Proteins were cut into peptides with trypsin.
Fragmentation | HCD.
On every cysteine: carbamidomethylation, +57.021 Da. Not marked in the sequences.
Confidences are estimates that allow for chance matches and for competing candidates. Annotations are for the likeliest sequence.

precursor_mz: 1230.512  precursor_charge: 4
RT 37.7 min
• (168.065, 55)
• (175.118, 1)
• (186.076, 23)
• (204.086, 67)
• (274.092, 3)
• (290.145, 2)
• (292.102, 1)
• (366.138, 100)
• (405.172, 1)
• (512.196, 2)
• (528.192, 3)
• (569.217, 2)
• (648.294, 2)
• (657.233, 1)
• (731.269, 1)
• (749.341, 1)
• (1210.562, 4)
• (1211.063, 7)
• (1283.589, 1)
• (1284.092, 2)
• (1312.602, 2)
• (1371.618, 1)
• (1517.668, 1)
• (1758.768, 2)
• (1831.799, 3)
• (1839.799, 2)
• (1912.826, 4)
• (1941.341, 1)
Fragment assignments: 175.12 [y1 +R], 290.15 [y2 +D], 405.17 [y3 +D], 648.29 [y6 +GSV], 749.34 [y7 +T], 168.07 [ox HexNAc-2H2O], 186.08 [ox HexNAc-H2O], 204.09 [ox HexNAc], 366.14 [ox HexHexNAc], 512.20 [ox HexHexNAcFuc], 528.19 [ox Hex2HexNAc], 1210.56 [Y1++], 1283.59 [Y1+Fuc++], 1211.06 [Y1++ iso1], 1284.09 [Y1+Fuc++ iso1]
Top hit: SLGSGGSVSQLFSNFTGSVDDR, glycosylated (about 2702 Da of glycan, composition uncertain) (high, 90%)